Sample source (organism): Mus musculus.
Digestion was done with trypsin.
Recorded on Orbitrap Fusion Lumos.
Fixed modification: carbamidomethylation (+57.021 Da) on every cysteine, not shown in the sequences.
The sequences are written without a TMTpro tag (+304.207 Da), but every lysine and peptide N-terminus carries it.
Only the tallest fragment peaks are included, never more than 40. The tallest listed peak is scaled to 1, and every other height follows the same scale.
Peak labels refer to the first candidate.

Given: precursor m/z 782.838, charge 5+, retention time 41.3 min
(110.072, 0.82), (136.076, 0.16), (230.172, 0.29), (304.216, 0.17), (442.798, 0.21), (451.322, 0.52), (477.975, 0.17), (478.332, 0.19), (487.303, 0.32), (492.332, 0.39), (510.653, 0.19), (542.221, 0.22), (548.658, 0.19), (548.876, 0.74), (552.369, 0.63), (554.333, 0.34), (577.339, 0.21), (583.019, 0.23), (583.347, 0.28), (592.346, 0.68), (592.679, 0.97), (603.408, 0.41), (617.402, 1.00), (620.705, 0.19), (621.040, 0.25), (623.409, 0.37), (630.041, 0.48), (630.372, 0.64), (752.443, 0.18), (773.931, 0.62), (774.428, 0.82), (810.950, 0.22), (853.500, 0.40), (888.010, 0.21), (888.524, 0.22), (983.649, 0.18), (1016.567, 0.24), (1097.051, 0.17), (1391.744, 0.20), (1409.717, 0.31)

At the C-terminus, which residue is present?
K = lysine.

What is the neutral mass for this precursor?
3909.154 Da, calculated as (m/z − 1.00728) × 5.

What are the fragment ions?
Imm-H (110.07) | Imm-Y (136.08) | b2 2+ (442.80) | y1 (451.32) | b7 3+ (487.30) | b3 2+ (492.33) | int. PESNN (542.22) | b4 2+ (548.88) | y2 (552.37) | b9 3+ (554.33) | b10 3+ (592.35) | b10 3+ iso1 (592.68) | b5 2+ (617.40) | y3 (623.41) | b11 3+ (630.04) | b11 3+ iso1 (630.37) | y4 (752.44) | y5 (853.50) | b10 2+ (888.01) | b3 (983.65) | y6 (1016.57)

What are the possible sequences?
KFVIHPESNNLIIIETDHNAYTEATK
Match confidence: near certain
Lower-ranked matches: none in contention

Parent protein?
Splicing factor 3B subunit 3 (Sf3b3, Q921M3), residues 787 to 812.

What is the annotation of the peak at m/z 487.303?
m/z 487.303 is assigned as b7 3+, that is, the first 7 residues (KFVIHPE), charge 3+.

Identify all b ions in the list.
b2, b3, b4, b5, b7, b9, b10 and b11.

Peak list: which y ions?
y1, y2, y3, y4, y5 and y6.